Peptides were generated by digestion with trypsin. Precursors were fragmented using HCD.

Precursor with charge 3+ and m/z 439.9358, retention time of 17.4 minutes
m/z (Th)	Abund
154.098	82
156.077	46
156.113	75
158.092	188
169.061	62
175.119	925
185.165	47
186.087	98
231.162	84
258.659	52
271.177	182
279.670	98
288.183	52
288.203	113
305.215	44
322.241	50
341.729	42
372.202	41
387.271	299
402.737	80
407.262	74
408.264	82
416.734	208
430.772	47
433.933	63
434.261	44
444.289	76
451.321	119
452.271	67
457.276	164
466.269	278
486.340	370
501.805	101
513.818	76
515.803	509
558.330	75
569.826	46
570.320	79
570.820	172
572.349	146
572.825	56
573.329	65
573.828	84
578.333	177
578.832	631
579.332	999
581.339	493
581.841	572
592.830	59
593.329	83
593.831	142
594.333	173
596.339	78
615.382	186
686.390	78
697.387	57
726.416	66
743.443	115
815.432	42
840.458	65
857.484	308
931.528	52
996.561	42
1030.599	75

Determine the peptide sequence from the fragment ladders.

Precursor record: m/z 439.9358 | charge 3+ | neutral mass 1316.786 Da.

y-ion series, C-terminus onward, starting at 19.018 (water plus a proton):
y1 175.119: +156.101 = R
y2 288.203: +113.084 = L/I
y3 387.271: +99.068 = V
y4 486.340: +99.069 = V
y5 615.382: +129.042 = E
y6 743.443: +128.061 = Q
y7 857.484: +114.041 = N
Gap between the last y ion and the whole peptide (MH+): 460.31 = R with the terminal +304.21

b ladder (N-terminus first), start = proton (1.007):
b? 931.528: +930.521 = an unread stretch
b? 1030.599: +99.071 = V
From the final b ion to the whole peptide (MH+ minus water): 269.18 = possibly L/I + R (order not shown)

The matched sequence, (tmtpro)-RNQEVVLR, has a theoretical mass of 1316.785 Da. Caveat: nothing in these steps tells L from I.

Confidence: 99%
Peak assignments:
mz,ion
175.119,y1
288.203,y2
387.271,y3
486.340,y4
615.382,y5
743.443,y6
857.484,y7
231.162,b1(2+)
288.183,b2(2+)
416.734,b4(2+)
931.528,b5
466.269,b5(2+)
1030.599,b6
515.803,b6(2+)
572.349,b7(2+)
158.092,y1-NH3
271.177,y2-NH3
726.416,y6-NH3
840.458,y7-NH3
558.330,b2-NH3
279.670,b2-NH3(2+)
686.390,b3-NH3
815.432,b4-NH3
433.933,parent-H2O(3+)
434.261,parent-NH3(3+)
305.215,tag ion